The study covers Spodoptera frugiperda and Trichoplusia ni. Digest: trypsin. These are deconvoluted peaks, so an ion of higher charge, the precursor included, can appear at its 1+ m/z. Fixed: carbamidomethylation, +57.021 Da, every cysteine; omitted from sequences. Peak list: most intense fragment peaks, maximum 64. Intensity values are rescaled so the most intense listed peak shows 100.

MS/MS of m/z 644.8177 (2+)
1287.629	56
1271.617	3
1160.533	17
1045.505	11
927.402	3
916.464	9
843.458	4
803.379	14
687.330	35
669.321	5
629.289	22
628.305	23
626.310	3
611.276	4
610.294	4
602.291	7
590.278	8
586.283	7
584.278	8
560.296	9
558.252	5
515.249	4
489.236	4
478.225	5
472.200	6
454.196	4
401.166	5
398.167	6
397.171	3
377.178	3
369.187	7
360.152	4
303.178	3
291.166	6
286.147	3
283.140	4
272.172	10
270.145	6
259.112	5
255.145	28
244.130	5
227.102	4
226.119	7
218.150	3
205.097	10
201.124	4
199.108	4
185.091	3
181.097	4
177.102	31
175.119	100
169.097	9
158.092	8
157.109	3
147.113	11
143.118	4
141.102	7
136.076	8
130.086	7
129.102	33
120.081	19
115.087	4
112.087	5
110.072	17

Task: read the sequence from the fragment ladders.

Precursor: m/z 644.8177; charge: 2+; neutral mass: 1287.621 Da.

y fragments, read from the C-terminus, starting with one water and one proton (19.018):
y1 175.119: +156.101 = R
y2 303.178: +128.059 = Q
y4 560.296: +257.118 = a gap that fits A + W, or E + K, or E + Q (order open)
y6 803.379: +243.083 = a gap that fits D + Q, or E + N, or G + W (order open)
y7 916.464: +113.085 = L/I
y8 1045.505: +129.041 = E
y9 1160.533: +115.028 = D
Remaining mass between the last y ion and MH+: 128.10 = K

The steps fix KDEL<gap 243.083><gap 257.118>QR, where a mass stands for residues that they leave open. I and L are not distinguished.

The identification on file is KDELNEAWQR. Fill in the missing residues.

243.083 = NE (calculated 243.086)
257.118 = AW (calculated 257.116)
The peptide's calculated mass is 1287.621 Da.

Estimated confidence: 0.99
Peaks accounted for: 112.087 (imm. R-NH3), 157.109 (y1-H2O), 158.092 (y1-NH3), 175.119 (y1), 226.119 (b2-H2O), 227.102 (b2-NH3), 244.130 (b2), 303.178 (y2), 472.200 (int. DELN), 560.296 (y4), 803.379 (y6), 916.464 (y7), 1045.505 (y8), 1160.533 (y9)